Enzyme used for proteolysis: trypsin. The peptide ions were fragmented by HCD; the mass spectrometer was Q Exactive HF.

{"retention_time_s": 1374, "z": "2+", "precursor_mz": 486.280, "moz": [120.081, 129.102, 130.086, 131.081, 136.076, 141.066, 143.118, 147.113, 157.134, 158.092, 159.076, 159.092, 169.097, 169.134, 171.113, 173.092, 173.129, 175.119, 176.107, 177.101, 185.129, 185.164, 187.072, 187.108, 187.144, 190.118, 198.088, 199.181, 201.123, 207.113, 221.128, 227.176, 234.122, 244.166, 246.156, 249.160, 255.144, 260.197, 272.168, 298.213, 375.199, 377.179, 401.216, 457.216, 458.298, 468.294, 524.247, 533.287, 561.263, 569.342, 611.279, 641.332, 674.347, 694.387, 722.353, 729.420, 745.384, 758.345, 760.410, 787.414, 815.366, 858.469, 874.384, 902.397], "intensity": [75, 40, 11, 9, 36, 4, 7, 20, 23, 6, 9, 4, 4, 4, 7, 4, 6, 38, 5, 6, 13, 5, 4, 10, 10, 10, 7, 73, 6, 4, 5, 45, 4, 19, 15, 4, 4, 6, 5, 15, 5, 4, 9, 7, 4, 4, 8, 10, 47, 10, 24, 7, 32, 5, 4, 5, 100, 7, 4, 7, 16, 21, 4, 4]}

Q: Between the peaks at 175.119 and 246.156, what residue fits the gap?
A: A gap of 71.037 fits alanine (A), residue mass 71.037.

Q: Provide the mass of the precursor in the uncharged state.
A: Computed: 970.545 Da. Method: (m/z − 1.00728) × 2.

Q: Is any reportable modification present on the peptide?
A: None.

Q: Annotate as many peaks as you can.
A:
int(IG-CO)	143.118
int(LA-CO)	157.134
y1-NH3	158.092
int(GE-CO)	159.076
int(IG)	171.113
y1	175.119
int(LA)	185.129
int(GE)	187.072
a2	199.181
b2	227.176
y2	246.156
b3	298.213
y3	375.199
y5	561.263
y6	674.347
y7	745.384
y8	858.469

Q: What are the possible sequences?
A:
- ILAIGEEAR 0.99

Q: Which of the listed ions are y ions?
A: y1, y2, y3, y5, y6, y7 and y8.

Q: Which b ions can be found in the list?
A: b2 and b3.

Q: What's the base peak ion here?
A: m/z 745.384, ion y7, the last 7 residues (AIGEEAR), charge 1+.

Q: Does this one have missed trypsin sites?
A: The peptide contains none.